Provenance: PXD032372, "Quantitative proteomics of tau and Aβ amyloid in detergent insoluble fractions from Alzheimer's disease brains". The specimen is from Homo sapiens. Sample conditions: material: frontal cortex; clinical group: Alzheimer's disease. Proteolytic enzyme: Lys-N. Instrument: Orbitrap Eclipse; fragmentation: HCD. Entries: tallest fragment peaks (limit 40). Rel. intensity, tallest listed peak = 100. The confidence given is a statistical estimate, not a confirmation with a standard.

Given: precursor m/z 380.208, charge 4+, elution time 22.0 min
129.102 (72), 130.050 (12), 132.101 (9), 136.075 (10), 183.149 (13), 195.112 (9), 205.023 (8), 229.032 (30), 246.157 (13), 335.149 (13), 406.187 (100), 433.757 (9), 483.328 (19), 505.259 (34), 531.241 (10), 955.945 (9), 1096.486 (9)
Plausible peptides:
1. KVVGVKSEGEVARC(+57.02) (90%)
Theoretical neutral mass: 1516.8032 Da
Backbone bonds with an ion: 4 of 13
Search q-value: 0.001
Organism: Homo sapiens
Measured neutral mass: 1516.803 Da
Residues whose order the peaks leave open: K1-V5, K6-E10, R13-C14
Peak assignments: 335.149 is y2; 406.187 is y3; 433.757 is b9-H2O^2; 483.328 is b5; 505.259 is y4